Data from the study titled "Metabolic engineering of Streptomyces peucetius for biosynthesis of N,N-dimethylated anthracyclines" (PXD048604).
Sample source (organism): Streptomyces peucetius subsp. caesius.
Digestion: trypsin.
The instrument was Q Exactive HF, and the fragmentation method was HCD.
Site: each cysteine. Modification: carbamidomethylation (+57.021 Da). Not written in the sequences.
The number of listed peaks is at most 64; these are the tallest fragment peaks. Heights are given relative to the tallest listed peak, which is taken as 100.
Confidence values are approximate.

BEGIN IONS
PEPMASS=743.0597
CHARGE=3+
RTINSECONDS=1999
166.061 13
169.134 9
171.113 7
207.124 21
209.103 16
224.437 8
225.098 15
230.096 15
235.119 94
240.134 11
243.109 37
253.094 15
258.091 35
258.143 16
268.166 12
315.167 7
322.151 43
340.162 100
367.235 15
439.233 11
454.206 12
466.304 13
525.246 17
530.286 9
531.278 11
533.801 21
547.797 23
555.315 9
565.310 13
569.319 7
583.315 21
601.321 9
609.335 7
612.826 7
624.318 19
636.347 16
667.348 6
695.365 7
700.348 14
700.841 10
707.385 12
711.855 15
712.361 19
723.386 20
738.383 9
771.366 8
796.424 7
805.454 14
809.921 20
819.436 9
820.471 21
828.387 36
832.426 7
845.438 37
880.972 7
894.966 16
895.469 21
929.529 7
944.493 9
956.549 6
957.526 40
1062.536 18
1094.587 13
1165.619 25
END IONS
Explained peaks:
y2	243.109
y3	340.162
y4	439.233
y6	609.335
y8	805.454
y10	1062.536
y15 2+	796.424
b2	171.113
b3	258.143
b6	565.310
b7	636.347
b8	707.385
b9	820.471
b10	957.526
b11	1094.587
b11 2+	547.797
b12	1165.619
b12 2+	583.315
b14 2+	711.855
b16 2+	809.921
b17 2+	845.438
b18 2+	894.966
b19 2+	944.493
y2-H2O	225.098
y3-H2O	322.151
b3-H2O	240.134
a10	929.529
internal PH-CO	207.124
internal AH	209.103
internal PC-CO	230.096
internal PH	235.119
internal PC	258.091
internal PVA	268.166
internal GSVA	315.167
internal PVAV	367.235
internal PVAVV	466.304
internal PCPVA	525.246
internal PCPVAV	624.318
b14 2+ 13C	712.361
b18 2+ 13C	895.469
Best candidate: IGSVAHAALHHAPCPVAVVPHS - very high
Modifications: only the fixed ones
Explained intensity: 76%
Bond coverage: 15 of 21
Residues the ladder does not order: I1-G2, V4-H6, P13-C14, P15-V16, H21-S22